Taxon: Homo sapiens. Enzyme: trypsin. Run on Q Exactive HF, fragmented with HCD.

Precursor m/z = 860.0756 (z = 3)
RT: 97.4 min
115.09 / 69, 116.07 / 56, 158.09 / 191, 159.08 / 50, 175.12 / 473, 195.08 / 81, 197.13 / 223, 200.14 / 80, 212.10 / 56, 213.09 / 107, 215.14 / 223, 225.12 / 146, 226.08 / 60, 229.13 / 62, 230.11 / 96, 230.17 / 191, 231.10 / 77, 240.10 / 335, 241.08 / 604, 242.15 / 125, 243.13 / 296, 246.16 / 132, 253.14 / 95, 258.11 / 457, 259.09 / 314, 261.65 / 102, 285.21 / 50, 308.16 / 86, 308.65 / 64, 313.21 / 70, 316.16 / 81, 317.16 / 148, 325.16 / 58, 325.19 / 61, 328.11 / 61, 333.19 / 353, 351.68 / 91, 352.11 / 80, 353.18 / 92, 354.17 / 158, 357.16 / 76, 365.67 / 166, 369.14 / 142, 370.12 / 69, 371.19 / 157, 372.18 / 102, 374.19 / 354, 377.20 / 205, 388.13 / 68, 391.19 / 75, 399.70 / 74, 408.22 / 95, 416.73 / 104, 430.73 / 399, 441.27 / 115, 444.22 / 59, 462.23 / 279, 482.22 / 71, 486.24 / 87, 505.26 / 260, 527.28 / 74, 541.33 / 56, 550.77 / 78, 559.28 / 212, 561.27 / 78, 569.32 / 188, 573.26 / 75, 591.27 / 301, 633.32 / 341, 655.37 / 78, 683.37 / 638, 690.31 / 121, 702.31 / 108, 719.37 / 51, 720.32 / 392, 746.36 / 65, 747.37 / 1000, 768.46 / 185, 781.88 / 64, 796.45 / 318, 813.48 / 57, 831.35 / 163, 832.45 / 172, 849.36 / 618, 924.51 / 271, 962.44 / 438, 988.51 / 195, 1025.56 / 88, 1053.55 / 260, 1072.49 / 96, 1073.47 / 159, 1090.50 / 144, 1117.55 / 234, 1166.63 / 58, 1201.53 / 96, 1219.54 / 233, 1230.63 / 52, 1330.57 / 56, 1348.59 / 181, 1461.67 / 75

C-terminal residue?
That is arginine (R).

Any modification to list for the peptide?
Yes, it is modified: a TMT 6/10/11-plex tag on the N-terminus and oxidation on M1.

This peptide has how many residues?
19 residues long.

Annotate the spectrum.
158.09 y1-NH3 | 159.08 int SA | 175.12 y1 | 215.14 int EL-CO | 225.12 int EL-H2O | 229.13 y2-NH3 | 230.11 int QE-CO | 230.17 whole tag | 231.10 int EE-CO | 240.10 int QE-H2O | 241.08 int EE-H2O | 242.15 int IQ | 243.13 int EL | 246.16 y2 | 258.11 int QE | 259.09 int EE | 316.16 y3-NH3 | 333.19 y3 | 353.18 int IQE-H2O | 354.17 int ELE-H2O | 370.12 int EEE-H2O | 371.19 int IQE | 372.18 int ELE | 377.20 b1 | 388.13 int EEE | 441.27 b2-CH4SO | 444.22 y4-H2O | 462.23 y4 | 505.26 b2 | 569.32 b3-CH4SO | 573.26 y5-H2O | 591.27 y5 | 633.32 b3 | 683.37 b4-CH4SO | 702.31 y6-H2O | 719.37 a4 | 720.32 y6 | 747.37 b4 | 796.45 b5-CH4SO | 831.35 y7-H2O | 849.36 y7 | 924.51 b6-CH4SO | 962.44 y8 | 988.51 b6 | 1053.55 b7-CH4SO | 1072.49 y9-H2O | 1073.47 y9-NH3 | 1090.50 y9 | 1117.55 b7 | 1166.63 b8-CH4SO | 1201.53 y10-H2O | 1219.54 y10 | 1230.63 b8 | 1330.57 y11-H2O | 1348.59 y11 | 1461.67 y12

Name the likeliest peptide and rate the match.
{"[TMT6plex]-M[Oxidation]QQNIQELEEQLEEEESAR": "very strong"}

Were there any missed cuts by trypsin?
The peptide contains none.

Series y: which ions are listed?
y1, y2, y3, y4, y5, y6, y7, y8, y9, y10, y11 and y12.